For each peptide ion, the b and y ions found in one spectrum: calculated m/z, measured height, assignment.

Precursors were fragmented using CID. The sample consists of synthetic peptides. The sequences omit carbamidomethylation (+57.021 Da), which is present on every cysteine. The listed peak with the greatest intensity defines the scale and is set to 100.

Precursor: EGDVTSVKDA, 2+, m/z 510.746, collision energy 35
187.071 / 2 "b2+"
205.082 / 7 "y2+"
302.098 / 1 "b3+"
333.177 / 22 "y3+"
401.167 / 3 "b4+"
432.245 / 9 "y4+"
446.225 / 3 "y9++"
466.222 / 19 "b9++"
502.214 / 100 "b5+"
519.277 / 16 "y5+"
620.325 / 27 "y6+"
688.315 / 2 "b7+"
719.393 / 3 "y7+"
816.410 / 4 "b8+"

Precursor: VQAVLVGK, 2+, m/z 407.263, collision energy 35
204.134 / 4 "y2+"
228.134 / 35 "b2+"
299.171 / 7 "b3+"
303.203 / 3 "y3+"
357.729 / 8 "y7++"
398.240 / 10 "b4+"
416.287 / 4 "y4+"
511.324 / 2 "b5+"
515.355 / 11 "y5+"
586.392 / 100 "y6+"
610.392 / 2 "b6+"
714.451 / 6 "y7+"

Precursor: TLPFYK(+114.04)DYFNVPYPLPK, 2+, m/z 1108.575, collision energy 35
454.302 / 14 "y4+"
617.366 / 3 "y5+"
622.324 / 2 "b5+"
714.419 / 55 "y6+"
813.487 / 12 "y7+"
864.461 / 6 "b6+"
879.448 / 12 "y13++"
927.530 / 12 "y8+"
952.983 / 1 "y14++"
979.488 / 5 "b7+"
1001.509 / 100 "y15++"
1058.051 / 3 "y16++"
1074.598 / 12 "y9+"
1142.552 / 4 "b8+"
1237.662 / 12 "y10+"
1289.620 / 18 "b9+"
1352.688 / 20 "y11+"
1403.663 / 3 "b10+"
1502.731 / 19 "b11+"
1594.826 / 10 "y12+"
1757.890 / 4 "y13+"
1762.848 / 5 "b13+"
1972.984 / 6 "b15+"

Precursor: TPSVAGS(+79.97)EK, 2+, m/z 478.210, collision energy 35
147.113 / 6 "y1+"
199.108 / 21 "b2+"
250.591 / 2 "y4++"
276.155 / 3 "y2+"
286.140 / 3 "b3+"
335.644 / 1 "y6++"
379.160 / 12 "y7++"
385.208 / 9 "b4+"
427.686 / 100 "y8++"
443.154 / 2 "y3+"
456.245 / 84 "b5+"
500.175 / 2 "y4+"
513.267 / 2 "b6+"
571.212 / 11 "y5+"
680.265 / 8 "b7+"
757.313 / 19 "y7+"
809.308 / 15 "b8+"
854.366 / 2 "y8+"

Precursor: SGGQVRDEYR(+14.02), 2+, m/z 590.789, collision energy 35
189.135 / 5 "y1+"
330.141 / 3 "b4+"
352.198 / 95 "y2+"
426.222 / 1 "y6++"
429.209 / 2 "b5+"
481.241 / 32 "y3+"
490.251 / 1 "y7++"
518.762 / 3 "y8++"
547.273 / 2 "y9++"
585.310 / 3 "b6+"
596.267 / 3 "y4+"
700.337 / 42 "b7+"
829.380 / 100 "b8+"
992.443 / 18 "b9+"

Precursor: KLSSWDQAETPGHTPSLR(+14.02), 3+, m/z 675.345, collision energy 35
242.186 / 7 "b2+"
243.655 / 2 "y4++"
301.668 / 1 "b5++"
302.219 / 5 "y2+"
329.218 / 6 "b3+"
362.709 / 11 "y6++"
389.251 / 3 "y3+"
391.219 / 2 "y7++"
416.250 / 2 "b4+"
423.211 / 2 "b7++"
439.746 / 41 "y8++"
486.303 / 65 "y4+"
490.270 / 65 "y9++"
523.251 / 3 "b9++"
554.791 / 1 "y10++"
573.775 / 13 "b10++"
587.351 / 42 "y5+"
590.309 / 11 "y11++"
602.330 / 18 "b5+"
650.812 / 12 "b12++"
654.339 / 52 "y12++"
711.852 / 13 "y13++"
717.357 / 19 "b6+"
719.341 / 14 "b13++"
724.410 / 11 "y6+"
769.865 / 32 "b14++"
781.432 / 13 "y7+"
804.892 / 19 "y14++"
818.392 / 5 "b15++"
845.415 / 9 "b7+"
848.408 / 22 "y15++"
861.908 / 8 "b16++"
878.484 / 61 "y8+"
891.924 / 100 "y16++"
916.452 / 10 "b8+"
918.450 / 9 "b17++"
948.466 / 67 "y17++"
979.532 / 11 "y9+"
1045.495 / 39 "b9+"
1108.575 / 6 "y10+"
1146.543 / 36 "b10+"
1179.612 / 3 "y11+"
1300.617 / 5 "b12+"

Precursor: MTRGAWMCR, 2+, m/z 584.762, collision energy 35
175.119 / 10 "y1+"
233.095 / 8 "b2+"
335.150 / 10 "y2+"
352.171 / 2 "b6++"
389.197 / 19 "b3+"
390.668 / 4 "y6++"
417.691 / 2 "b7++"
446.218 / 21 "b4+"
466.190 / 19 "y3+"
468.718 / 13 "y7++"
497.706 / 4 "b8++"
517.255 / 13 "b5+"
519.242 / 10 "y8++"
652.269 / 29 "y4+"
703.334 / 25 "b6+"
723.307 / 15 "y5+"
780.328 / 100 "y6+"
834.375 / 52 "b7+"
994.406 / 33 "b8+"

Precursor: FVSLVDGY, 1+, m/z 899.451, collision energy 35
334.176 / 12 "b3+"
354.130 / 16 "y3+"
447.260 / 47 "b4+"
453.198 / 19 "y4+"
546.329 / 100 "b5+"
566.282 / 21 "y5+"
653.314 / 61 "y6+"
661.356 / 92 "b6+"
718.377 / 51 "b7+"

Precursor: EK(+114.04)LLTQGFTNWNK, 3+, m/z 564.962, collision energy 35
186.598 / 1 "b2++"
243.140 / 4 "b3++"
261.156 / 20 "y2+"
281.143 / 1 "y4++"
299.682 / 3 "b4++"
331.666 / 8 "y5++"
350.205 / 5 "b5++"
372.188 / 4 "b2+"
405.201 / 49 "y6++"
414.235 / 27 "b6++"
433.711 / 59 "y7++"
442.745 / 16 "b7++"
447.235 / 18 "y3+"
485.272 / 9 "b3+"
497.741 / 34 "y8++"
516.280 / 31 "b8++"
598.356 / 8 "b4+"
604.807 / 6 "y10++"
623.825 / 12 "b10++"
661.349 / 8 "y11++"
662.326 / 100 "y5+"
699.404 / 17 "b5+"
716.865 / 21 "b11++"
773.886 / 12 "b12++"
782.418 / 3 "y12++"
809.394 / 48 "y6+"
827.462 / 14 "b6+"
866.416 / 91 "y7+"
884.484 / 13 "b7+"
994.474 / 3 "y8+"
1031.552 / 3 "b8+"

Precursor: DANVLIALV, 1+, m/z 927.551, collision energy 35
513.267 / 5 "b5+"
528.376 / 1 "y5+"
626.351 / 14 "b6+"
627.444 / 1 "y6+"
697.388 / 30 "b7+"
810.472 / 100 "b8+"
812.524 / 2 "y8+"

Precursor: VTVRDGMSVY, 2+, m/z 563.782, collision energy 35
182.081 / 33 "y1+"
201.123 / 4 "b2+"
281.150 / 12 "y2+"
368.182 / 8 "y3+"
380.195 / 24 "b7++"
423.711 / 15 "b8++"
456.293 / 12 "b4+"
463.724 / 7 "y8++"
473.245 / 58 "b9++"
499.222 / 2 "y4+"
514.247 / 3 "y9++"
571.320 / 4 "b5+"
628.341 / 4 "b6+"
671.271 / 4 "y6+"
759.382 / 29 "b7+"
827.372 / 6 "y7+"
846.414 / 42 "b8+"
926.440 / 15 "y8+"
945.482 / 100 "b9+"
1027.488 / 2 "y9+"

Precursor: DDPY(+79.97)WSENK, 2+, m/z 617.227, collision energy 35
231.061 / 1 "b2+"
261.156 / 1 "y2+"
477.230 / 4 "y4+"
502.200 / 100 "y7++"
559.713 / 2 "y8++"
571.144 / 3 "b4+"
663.310 / 4 "y5+"
757.223 / 2 "b5+"
906.339 / 2 "y6+"
973.298 / 1 "b7+"
1003.392 / 6 "y7+"

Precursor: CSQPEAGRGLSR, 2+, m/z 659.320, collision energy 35
248.070 / 15 "b2+"
262.151 / 12 "y2+"
323.193 / 5 "y6++"
358.712 / 77 "y7++"
375.235 / 8 "y3+"
376.129 / 50 "b3+"
423.233 / 5 "y8++"
432.257 / 52 "y4+"
443.695 / 5 "b8++"
471.759 / 100 "y9++"
473.181 / 22 "b4+"
528.748 / 8 "b10++"
535.789 / 25 "y10++"
572.264 / 10 "b11++"
579.305 / 15 "y11++"
588.358 / 8 "y5+"
602.224 / 95 "b5+"
645.379 / 43 "y6+"
673.261 / 10 "b6+"
716.416 / 80 "y7+"
730.282 / 8 "b7+"
845.459 / 70 "y8+"
886.384 / 30 "b8+"
942.512 / 43 "y9+"
943.405 / 20 "b9+"
1056.489 / 18 "b10+"
1143.521 / 52 "b11+"

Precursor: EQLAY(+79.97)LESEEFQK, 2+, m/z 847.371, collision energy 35
258.108 / 6 "b2+"
275.171 / 6 "y2+"
371.193 / 7 "b3+"
384.182 / 3 "y6++"
422.240 / 16 "y3+"
442.230 / 13 "b4+"
448.703 / 2 "y7++"
505.245 / 7 "y8++"
551.282 / 35 "y4+"
626.760 / 6 "y9++"
662.279 / 15 "y10++"
680.325 / 30 "y5+"
685.259 / 20 "b5+"
718.821 / 44 "y11++"
767.357 / 100 "y6+"
782.850 / 10 "y12++"
798.343 / 50 "b6+"
896.400 / 68 "y7+"
927.386 / 21 "b7+"
1009.484 / 100 "y8+"
1014.418 / 7 "b8+"
1143.461 / 16 "b9+"
1252.513 / 64 "y9+"
1272.503 / 7 "b10+"
1323.550 / 48 "y10+"
1419.572 / 6 "b11+"
1436.635 / 28 "y11+"
1547.630 / 16 "b12+"
1564.693 / 2 "y12+"